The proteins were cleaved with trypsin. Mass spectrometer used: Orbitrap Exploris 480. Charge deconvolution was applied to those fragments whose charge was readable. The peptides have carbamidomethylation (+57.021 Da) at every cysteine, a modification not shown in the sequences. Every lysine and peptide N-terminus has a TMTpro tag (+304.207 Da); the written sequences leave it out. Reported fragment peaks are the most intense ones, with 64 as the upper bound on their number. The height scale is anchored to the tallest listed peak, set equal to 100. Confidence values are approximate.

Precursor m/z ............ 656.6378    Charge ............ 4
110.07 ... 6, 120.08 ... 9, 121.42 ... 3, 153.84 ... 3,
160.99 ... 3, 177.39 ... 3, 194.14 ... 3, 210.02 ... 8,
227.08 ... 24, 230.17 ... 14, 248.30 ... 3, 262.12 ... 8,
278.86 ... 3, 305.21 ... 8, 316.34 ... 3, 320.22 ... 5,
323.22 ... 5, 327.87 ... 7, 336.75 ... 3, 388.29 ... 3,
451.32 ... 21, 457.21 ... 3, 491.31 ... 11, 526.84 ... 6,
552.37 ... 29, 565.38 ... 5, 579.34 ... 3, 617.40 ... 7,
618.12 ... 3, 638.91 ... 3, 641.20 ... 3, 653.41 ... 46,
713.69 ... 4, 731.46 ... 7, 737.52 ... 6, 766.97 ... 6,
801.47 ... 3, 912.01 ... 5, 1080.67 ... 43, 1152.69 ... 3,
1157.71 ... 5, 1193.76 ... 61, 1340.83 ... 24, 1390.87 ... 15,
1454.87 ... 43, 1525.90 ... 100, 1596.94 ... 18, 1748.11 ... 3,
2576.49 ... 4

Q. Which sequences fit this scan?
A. KPM(+15.99)VIFNAASSSITTK
Reliability: secure

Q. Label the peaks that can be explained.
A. 120.08 immonium F, 262.12 int(FN), 305.21 cleaved tag, 451.32 y1, 491.31 b3++, 552.37 y2, 653.41 y3, 737.52 b1, 1080.67 b4, 1193.76 b5, 1340.83 b6, 1390.87 b7-CH4SO, 1454.87 b7, 1525.90 b8, 1596.94 b9

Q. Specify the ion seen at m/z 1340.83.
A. Identity of m/z 1340.83: b6 - the first 6 residues (KPMVIF), charge 1+.

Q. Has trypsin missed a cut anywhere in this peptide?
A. It has none.

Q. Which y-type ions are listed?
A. y1, y2 and y3.

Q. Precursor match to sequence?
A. Calculated m/z: 656.6382; error: -0.6 ppm.